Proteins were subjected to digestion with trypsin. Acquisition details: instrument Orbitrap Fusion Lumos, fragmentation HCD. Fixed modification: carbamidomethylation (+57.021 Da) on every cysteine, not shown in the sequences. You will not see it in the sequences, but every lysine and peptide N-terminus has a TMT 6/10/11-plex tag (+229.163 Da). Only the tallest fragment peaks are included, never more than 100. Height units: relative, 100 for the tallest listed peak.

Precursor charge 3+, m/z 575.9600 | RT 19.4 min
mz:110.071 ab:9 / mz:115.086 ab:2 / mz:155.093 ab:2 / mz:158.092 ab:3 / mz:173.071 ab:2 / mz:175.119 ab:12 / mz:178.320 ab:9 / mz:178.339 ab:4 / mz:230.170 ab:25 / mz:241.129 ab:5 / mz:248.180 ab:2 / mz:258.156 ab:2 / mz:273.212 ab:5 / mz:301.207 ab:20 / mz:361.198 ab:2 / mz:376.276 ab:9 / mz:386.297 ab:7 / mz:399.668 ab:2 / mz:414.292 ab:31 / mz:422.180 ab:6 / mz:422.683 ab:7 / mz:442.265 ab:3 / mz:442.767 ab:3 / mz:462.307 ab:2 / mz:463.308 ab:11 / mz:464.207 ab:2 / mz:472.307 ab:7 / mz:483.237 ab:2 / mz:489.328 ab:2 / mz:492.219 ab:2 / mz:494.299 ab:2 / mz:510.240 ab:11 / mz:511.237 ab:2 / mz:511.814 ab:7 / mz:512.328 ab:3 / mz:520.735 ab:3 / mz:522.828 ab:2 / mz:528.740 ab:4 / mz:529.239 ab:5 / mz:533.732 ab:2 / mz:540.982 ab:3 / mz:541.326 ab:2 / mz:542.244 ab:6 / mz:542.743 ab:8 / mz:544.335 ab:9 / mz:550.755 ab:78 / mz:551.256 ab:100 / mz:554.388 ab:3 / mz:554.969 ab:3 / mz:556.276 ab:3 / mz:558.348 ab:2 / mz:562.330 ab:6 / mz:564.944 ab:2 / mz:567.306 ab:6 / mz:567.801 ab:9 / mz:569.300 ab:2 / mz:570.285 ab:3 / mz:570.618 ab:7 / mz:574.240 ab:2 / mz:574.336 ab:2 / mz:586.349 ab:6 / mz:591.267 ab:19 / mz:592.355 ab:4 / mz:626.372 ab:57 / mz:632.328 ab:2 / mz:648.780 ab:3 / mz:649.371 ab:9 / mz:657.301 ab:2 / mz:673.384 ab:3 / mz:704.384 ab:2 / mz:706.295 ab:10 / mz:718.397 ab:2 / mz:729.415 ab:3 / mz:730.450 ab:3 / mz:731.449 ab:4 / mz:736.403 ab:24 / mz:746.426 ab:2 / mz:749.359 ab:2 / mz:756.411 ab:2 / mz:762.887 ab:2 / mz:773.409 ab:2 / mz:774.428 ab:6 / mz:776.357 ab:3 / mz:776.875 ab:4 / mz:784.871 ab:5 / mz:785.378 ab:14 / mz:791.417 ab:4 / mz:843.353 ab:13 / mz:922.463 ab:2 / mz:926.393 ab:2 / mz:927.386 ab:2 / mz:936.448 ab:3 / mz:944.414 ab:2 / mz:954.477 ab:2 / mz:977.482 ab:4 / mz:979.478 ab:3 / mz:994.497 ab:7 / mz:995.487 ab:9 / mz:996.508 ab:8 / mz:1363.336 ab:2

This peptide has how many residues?
It contains 12 residues.

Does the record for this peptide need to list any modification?
No, nothing to report.

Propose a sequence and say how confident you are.
1) AIPDTRHDQCQR (99%)

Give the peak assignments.
110.071 immonium H, 158.092 y1-NH3+, 175.119 y1+, 230.170 intact tag, 273.212 a1+, 301.207 b1+, 386.297 a2+, 414.292 b2+, 422.180 y6++, 442.265 b6++, 442.767 b6++ iso1, 510.240 internal DTRH, 542.244 y8-NH3++, 542.743 y8-NH3++ iso1, 550.755 y8++, 551.256 y8++ iso1, 570.285 precursor-NH3+++, 574.240 y4-NH3+, 591.267 y4+, 626.372 b4+, 706.295 y5+, 843.353 y6+

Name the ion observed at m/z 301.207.
The ion b1+ gives the peak at m/z 301.207; it corresponds to the first residue (A), charge 1+.

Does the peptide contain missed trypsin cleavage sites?
1, namely after R6.

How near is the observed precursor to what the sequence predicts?
Calculated m/z 575.9599 implies an error of +0.1 ppm.

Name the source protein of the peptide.
Polypeptide N-acetylgalactosaminyltransferase 2 (GALNT2, Q10471), residues 117 to 128.